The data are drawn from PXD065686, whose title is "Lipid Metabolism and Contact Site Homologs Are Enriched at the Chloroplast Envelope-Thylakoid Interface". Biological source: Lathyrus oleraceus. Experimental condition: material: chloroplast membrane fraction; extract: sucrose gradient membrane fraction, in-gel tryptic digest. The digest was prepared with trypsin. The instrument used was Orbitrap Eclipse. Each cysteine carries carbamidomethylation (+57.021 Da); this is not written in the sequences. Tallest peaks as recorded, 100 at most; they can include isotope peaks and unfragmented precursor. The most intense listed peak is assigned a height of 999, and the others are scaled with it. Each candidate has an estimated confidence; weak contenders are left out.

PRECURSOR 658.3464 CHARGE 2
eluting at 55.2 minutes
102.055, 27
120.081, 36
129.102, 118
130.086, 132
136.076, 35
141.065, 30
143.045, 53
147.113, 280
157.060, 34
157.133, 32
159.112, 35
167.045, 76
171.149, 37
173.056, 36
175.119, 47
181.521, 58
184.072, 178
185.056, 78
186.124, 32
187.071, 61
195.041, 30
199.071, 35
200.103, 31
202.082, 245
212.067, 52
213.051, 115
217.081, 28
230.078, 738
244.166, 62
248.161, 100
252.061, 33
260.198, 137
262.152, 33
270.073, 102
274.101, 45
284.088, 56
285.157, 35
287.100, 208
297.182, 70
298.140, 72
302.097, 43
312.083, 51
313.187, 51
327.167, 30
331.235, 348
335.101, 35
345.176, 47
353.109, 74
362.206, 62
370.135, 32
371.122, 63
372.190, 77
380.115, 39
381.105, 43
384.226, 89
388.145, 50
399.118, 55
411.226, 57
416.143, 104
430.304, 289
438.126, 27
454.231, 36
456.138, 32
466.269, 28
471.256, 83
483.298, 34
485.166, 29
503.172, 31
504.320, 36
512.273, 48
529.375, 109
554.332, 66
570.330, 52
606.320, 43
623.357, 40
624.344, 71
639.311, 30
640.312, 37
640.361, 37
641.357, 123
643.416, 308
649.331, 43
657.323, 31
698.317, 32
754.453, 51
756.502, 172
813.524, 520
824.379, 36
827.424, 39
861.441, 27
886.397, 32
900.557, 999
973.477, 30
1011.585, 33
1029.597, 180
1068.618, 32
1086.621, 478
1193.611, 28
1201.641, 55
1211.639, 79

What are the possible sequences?
NDGESGLNVVAIK (99%)

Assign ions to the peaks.
147.113 y1 | 260.198 y2 | 331.235 y3 | 430.304 y4 | 529.375 y5 | 643.416 y6 | 756.502 y7 | 813.524 y8 | 900.557 y9 | 1029.597 y10 | 1086.621 y11 | 1201.641 y12 | 230.078 b2 | 287.100 b3 | 416.143 b4 | 503.172 b5 | 886.397 b9 | 129.102 y1-H2O | 130.086 y1-NH3 | 1011.585 y10-H2O | 1068.618 y11-H2O | 212.067 b2-H2O | 213.051 b2-NH3 | 270.073 b3-NH3 | 399.118 b4-NH3 | 485.166 b5-H2O | 202.082 a2 | 388.145 a4 | 173.056 internal-DG | 187.071 internal-GE | 199.071 internal-ES-H2O | 217.081 internal-ES | 284.088 internal-DGE-H2O | 285.157 internal-GLN | 302.097 internal-DGE | 313.187 internal-NVV | 372.190 internal-SGLN | 384.226 internal-GLNV | 102.055 imm E

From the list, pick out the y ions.
y1, y2, y3, y4, y5, y6, y7, y8, y9, y10, y11 and y12.

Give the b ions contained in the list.
b2, b3, b4, b5 and b9.